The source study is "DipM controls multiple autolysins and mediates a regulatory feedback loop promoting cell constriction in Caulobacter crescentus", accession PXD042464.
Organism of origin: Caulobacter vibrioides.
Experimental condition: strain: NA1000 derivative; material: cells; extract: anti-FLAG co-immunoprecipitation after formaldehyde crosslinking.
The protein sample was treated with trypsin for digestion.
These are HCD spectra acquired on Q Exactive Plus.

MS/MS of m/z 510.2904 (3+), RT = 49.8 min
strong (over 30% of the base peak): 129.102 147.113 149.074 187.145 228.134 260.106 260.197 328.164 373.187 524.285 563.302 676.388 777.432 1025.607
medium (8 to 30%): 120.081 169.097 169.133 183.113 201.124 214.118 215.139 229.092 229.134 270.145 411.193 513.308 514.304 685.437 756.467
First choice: LNGGVTPLTLSSELK, probable, 90%
PTMs: none
Formula: C67H117N17O23
Calculated mass: 1527.8508 Da
Precursor mass error: -0.9 ppm
Matched intensity: 46%
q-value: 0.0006
Source protein: Soluble lytic murein transglycosylase SdpA (sdpA, A0A0H3C7P1)
Position in protein: 665-679
Taxon: Caulobacter vibrioides
Observed mass: 1527.849 Da
Fragment assignments: y1 at 147.113, y2 at 260.197, y5 at 563.302, y6 at 676.388, y7 at 777.432, b2 at 228.134, y1-H2O at 129.102, b6-H2O at 524.285, int. GGV at 214.118, int. NGG at 229.092, int. NGGV at 328.164